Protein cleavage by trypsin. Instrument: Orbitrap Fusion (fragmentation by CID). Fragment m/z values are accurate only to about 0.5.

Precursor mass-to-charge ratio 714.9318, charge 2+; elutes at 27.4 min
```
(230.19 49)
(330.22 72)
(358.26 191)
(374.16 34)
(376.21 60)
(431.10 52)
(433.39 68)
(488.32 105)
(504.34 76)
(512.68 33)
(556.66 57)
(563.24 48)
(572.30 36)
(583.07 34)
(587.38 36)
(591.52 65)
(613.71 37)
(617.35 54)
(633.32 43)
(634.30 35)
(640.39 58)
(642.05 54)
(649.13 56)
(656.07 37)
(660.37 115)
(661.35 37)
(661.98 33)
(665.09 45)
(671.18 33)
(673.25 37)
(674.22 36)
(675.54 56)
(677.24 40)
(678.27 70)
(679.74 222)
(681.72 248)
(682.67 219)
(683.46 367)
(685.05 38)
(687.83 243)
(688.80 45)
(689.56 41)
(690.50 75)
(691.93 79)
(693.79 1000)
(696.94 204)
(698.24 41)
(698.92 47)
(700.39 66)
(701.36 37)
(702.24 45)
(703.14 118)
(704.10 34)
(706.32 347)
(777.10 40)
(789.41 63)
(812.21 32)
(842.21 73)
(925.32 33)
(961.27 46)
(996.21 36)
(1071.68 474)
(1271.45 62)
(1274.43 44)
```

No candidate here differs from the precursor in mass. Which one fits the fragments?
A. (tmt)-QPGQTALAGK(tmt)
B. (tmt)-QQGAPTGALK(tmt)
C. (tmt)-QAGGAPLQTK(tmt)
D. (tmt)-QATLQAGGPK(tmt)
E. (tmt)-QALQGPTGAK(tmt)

Best fit: A

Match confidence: secure, 99%
Ion assignments:
1071.68: y9
706.32: precursor-H2O(2+)
358.26: b1
504.34: y3
330.22: a1
433.39: y2
376.21: y1
640.39: b4
617.35: y4